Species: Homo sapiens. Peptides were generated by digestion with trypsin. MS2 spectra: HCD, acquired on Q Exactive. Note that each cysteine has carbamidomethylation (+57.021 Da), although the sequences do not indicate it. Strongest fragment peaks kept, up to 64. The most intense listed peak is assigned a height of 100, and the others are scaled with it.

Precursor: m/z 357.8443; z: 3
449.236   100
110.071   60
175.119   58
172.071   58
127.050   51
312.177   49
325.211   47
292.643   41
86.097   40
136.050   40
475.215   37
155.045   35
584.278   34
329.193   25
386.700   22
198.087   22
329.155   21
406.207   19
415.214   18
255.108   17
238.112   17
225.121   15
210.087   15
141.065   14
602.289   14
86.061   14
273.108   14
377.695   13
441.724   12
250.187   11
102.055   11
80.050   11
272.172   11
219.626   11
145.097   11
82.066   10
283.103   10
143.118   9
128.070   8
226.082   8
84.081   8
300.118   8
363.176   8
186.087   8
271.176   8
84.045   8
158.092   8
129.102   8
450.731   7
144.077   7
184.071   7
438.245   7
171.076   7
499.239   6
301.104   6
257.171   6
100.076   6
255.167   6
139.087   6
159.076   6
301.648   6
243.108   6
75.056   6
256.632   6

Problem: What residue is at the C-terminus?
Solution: R (arginine).

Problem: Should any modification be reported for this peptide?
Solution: Yes, it bears oxidation on H7.

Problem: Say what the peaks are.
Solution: y1 = 175.119, y2 = 312.177, y3 = 449.236, y3^2 = 225.121, y4 = 602.289, y4^2 = 301.648, y6^2 = 386.700, y7^2 = 415.214, y8^2 = 450.731, b2 = 172.071, b3 = 243.108, y1-NH3 = 158.092, y4-H2O = 584.278, y9-NH3^2 = 499.239, b2-NH3 = 155.045, b3-NH3 = 226.082, b4-NH3 = 283.103, a2 = 144.077, int. NA = 186.087, imm L/I = 86.097, imm H = 110.071

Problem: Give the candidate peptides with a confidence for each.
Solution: GNAGGLH(ox)HHR
How sure: high

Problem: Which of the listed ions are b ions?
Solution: b2 and b3.

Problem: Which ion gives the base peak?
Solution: The m/z 449.236 peak is y3, meaning the last 3 residues (HHR), charge 1+.